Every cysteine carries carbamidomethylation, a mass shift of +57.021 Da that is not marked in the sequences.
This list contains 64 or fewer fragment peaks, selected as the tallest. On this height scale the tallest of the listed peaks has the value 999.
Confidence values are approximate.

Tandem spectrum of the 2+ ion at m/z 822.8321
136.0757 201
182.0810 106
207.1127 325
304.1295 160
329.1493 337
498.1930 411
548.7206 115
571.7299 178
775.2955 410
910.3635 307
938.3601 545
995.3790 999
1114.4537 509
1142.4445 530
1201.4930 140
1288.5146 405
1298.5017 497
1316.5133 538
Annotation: y1 +Y 182.08 | y2 +F 329.15 | b7 775.30 | b8 +Y 938.36 | b9 +G 995.38 | b9^2+ 498.19 | b10 +F 1142.44 | b10^2+ 571.73 | b12 +SS 1316.51 | b12-H2O 1298.50 | a8 910.36 | a10 1114.45 | a12 1288.51 | imm Y 136.08
First choice: RPSCCGGYGFSSFY
ID confidence: 90%
Other contenders: none in contention
PTMs: only the fixed ones; Formula: C72H97N19O22S2; Monoisotopic mass: 1643.6497 Da; Intensity explained: 89%; Bond coverage: 6 of 13; Neutral mass: 1643.650 Da; Residues whose order the peaks leave open: R1-G7

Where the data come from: Derived from Mus musculus. The proteins underwent trypsin digestion. Instrument: Q Exactive.